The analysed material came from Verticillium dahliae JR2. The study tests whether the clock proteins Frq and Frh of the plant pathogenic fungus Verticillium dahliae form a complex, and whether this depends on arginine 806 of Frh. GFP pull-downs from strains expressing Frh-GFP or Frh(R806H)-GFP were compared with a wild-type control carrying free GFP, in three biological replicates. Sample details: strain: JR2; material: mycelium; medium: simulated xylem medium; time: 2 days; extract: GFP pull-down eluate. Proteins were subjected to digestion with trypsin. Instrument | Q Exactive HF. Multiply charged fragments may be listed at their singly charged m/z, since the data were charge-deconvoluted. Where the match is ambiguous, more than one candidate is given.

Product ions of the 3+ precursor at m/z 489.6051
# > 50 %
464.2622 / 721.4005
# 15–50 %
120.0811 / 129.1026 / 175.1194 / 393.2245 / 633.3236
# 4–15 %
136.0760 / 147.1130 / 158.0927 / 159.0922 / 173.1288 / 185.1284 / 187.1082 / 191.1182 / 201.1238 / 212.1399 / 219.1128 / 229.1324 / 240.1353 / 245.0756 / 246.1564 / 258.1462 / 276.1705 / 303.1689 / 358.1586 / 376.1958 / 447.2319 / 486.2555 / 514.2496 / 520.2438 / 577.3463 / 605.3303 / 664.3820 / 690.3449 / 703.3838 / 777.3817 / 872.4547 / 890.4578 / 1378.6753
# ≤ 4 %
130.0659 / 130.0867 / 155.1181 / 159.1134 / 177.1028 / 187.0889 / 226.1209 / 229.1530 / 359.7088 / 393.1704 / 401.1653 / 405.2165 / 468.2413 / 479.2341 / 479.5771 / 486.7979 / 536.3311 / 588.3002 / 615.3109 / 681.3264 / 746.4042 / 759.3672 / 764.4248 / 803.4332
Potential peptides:
* FKEDILGSIAFAR (0.98)
Precursor error: +0.4 ppm | Matched intensity: 80% | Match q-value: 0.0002 | Precursor neutral mass: 1465.793 Da | Residues the ladder does not order: F1-K2
Annotated peaks:
| m/z | ion |
|---|---|
| 120.08 | immonium F |
| 158.09 | y1-NH3 |
| 173.13 | int. SI-CO |
| 175.12 | y1 |
| 185.13 | int. IA |
| 191.12 | int. AF-CO |
| 201.12 | int. SI |
| 219.11 | int. AF |
| 229.13 | y2-NH3 |
| 240.14 | int. KE-H2O |
| 245.08 | int. ED |
| 246.16 | y2 |
| 258.15 | int. KE |
| 276.17 | b2 |
| 358.16 | int. EDI |
| 376.20 | y3-NH3 |
| 393.22 | y3 |
| 405.22 | b3 |
| 447.23 | y4-NH3 |
| 464.26 | y4 |
| 486.26 | int. KEDI |
| 520.24 | b4 |
| 577.35 | y5 |
| 605.33 | a5 |
| 615.31 | b5-H2O |
| 633.32 | b5 |
| 664.38 | y6 |
| 703.38 | y7-H2O |
| 721.40 | y7 |
| 746.40 | b6 |
| 803.43 | b7 |
| 872.45 | b8-H2O |
| 890.46 | b8 |